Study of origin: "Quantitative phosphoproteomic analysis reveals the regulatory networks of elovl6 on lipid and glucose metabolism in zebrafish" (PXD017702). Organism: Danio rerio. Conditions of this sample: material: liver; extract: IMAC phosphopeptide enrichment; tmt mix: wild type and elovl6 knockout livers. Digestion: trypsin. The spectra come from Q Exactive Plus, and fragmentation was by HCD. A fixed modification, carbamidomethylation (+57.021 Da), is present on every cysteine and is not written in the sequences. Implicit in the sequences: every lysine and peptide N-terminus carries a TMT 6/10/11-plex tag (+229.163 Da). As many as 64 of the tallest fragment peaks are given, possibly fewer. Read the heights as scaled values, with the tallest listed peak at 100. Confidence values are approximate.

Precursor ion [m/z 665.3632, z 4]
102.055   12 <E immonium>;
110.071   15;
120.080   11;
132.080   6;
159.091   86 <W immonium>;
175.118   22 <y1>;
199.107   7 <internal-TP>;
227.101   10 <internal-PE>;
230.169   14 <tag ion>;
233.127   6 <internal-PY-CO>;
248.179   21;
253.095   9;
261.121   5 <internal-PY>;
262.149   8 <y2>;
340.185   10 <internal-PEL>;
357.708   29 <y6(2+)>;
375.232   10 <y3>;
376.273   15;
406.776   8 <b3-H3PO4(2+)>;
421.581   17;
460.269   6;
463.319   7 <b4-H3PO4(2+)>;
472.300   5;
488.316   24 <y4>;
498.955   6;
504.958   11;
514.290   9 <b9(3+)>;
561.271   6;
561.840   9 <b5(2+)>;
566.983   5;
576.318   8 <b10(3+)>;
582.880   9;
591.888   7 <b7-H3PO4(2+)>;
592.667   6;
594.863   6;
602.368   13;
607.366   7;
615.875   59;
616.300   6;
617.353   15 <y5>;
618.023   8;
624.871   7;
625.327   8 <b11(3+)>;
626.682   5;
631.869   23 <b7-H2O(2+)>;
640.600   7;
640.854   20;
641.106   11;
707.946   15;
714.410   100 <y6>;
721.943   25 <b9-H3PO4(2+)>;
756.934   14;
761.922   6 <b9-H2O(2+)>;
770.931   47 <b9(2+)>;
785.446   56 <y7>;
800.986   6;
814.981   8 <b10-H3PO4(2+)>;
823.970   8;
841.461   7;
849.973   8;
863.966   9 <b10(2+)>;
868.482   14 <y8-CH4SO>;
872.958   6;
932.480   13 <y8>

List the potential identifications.
#1 RKS[+79.9663]LVGTPYWM[+15.9949]APELISR [98%]

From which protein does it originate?
non-specific serine/threonine protein kinase (pak4, F1QZR2), residues 545 to 562.

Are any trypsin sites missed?
The peptide has 2, after R1 and K2.

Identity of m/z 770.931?
mz=770.931; ion=b9(2+); description=the first 9 residues (RKSLVGTPY), charge 2+

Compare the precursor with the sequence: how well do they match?
theoretical_mz=665.3615; error=+2.5 ppm.